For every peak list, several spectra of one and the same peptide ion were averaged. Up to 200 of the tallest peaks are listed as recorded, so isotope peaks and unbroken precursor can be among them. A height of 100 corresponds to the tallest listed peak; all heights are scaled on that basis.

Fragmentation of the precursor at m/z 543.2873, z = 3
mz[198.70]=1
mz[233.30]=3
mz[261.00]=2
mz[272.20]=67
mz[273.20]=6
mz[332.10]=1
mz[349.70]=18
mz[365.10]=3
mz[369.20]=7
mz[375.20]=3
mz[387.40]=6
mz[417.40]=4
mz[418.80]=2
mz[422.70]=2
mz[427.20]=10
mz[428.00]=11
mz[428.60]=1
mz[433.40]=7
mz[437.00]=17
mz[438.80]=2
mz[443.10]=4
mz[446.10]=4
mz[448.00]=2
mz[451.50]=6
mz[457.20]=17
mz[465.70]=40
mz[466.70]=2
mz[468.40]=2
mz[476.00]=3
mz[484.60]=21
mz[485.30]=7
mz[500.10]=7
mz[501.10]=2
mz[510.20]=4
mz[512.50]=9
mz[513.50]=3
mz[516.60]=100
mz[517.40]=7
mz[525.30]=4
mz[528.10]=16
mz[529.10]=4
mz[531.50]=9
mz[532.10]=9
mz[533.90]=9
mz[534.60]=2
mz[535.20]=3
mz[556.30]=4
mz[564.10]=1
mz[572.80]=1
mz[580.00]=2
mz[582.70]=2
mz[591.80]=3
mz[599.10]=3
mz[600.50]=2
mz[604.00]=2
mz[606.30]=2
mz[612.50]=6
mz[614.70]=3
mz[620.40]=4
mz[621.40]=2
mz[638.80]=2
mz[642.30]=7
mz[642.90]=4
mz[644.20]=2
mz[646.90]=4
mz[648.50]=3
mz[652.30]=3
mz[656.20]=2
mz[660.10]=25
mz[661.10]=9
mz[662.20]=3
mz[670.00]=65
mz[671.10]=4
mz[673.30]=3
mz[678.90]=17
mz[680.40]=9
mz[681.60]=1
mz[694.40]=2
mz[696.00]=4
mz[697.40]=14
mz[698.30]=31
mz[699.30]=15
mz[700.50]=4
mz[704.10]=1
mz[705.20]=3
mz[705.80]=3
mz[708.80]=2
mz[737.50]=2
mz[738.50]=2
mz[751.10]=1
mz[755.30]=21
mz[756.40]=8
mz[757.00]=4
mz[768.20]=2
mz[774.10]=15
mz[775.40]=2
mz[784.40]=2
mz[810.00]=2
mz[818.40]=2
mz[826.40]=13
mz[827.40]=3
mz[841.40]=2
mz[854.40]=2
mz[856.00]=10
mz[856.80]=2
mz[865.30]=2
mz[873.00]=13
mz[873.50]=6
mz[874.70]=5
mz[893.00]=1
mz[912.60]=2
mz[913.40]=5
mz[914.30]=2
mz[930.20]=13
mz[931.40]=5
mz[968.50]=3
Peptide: AM[Oxidation]LNTLNVGPTLDPR (prob. 0.99)
Bonds covered: 7 of 14; Organism: Escherichia coli
Assigned peaks: y2+ at 272.20 | b13-H2O++ at 670.00 | b9++ at 465.70 | y6+ at 698.30 | b6+ at 660.10 | y9++ at 484.60 | y7+ at 755.30 | y6++ at 349.70 | b8++ at 437.00 | b13++ at 678.90 | b7+ at 774.10 | y6+ isotope at 699.30 | b9+ at 930.20 | b6+ isotope at 661.10 | y10-H2O++ at 532.10 | y7+ isotope at 756.40 | y4+ at 500.10 | b4+ at 446.10 | y8+ at 854.40 | y4+ isotope at 501.10

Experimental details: Source species: Escherichia coli. Ions fragmented via CID. Fragments were measured at unit resolution, so match them within 0.5 m/z.